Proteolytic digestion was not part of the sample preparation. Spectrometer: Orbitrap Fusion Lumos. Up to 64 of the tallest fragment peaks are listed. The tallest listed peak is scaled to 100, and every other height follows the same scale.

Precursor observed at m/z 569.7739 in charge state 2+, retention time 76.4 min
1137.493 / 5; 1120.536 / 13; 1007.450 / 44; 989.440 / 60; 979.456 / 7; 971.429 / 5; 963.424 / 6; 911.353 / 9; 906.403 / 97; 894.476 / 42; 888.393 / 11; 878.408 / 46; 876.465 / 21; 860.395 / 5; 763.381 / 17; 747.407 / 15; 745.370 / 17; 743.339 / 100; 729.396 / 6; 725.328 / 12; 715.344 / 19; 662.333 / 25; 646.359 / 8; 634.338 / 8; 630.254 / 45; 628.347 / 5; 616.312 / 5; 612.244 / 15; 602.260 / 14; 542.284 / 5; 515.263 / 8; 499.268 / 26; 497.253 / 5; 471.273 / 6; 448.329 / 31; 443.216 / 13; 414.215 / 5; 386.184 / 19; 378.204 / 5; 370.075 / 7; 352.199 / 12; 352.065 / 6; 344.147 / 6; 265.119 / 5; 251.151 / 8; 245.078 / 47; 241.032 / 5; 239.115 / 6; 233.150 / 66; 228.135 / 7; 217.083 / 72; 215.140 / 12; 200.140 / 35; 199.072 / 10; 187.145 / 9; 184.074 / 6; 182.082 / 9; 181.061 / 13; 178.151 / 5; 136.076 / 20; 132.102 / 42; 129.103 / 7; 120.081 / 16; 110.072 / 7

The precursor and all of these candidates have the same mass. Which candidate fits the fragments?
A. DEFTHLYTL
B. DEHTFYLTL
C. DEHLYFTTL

(A)
Count the b and y ions that match: 10 for A, 7 for B and 6 for C.

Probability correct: 99%
Explained peaks:
- y(1), 132.10
- y(2), 233.15
- y(5), 646.36
- y(6), 747.41
- y(7), 894.48
- b(2), 245.08
- b(5), 630.25
- b(6), 743.34
- b(7), 906.40
- b(8), 1007.45
- y(2)-H2O, 215.14
- y(3)-H2O, 378.20
- y(5)-H2O, 628.35
- y(6)-H2O, 729.40
- y(7)-H2O, 876.47
- b(5)-H2O, 612.24
- b(6)-H2O, 725.33
- b(7)-H2O, 888.39
- b(8)-H2O, 989.44
- a(2), 217.08
- a(5), 602.26
- a(6), 715.34
- a(7), 878.41
- a(8), 979.46
- internal TH, 239.12
- internal HL, 251.15
- internal YT, 265.12
- internal THL, 352.20
- internal FTH, 386.18
- internal HLY, 414.22
- internal FTHL, 499.27
- internal THLY, 515.26
- H immonium, 110.07
- F immonium, 120.08
- Y immonium, 136.08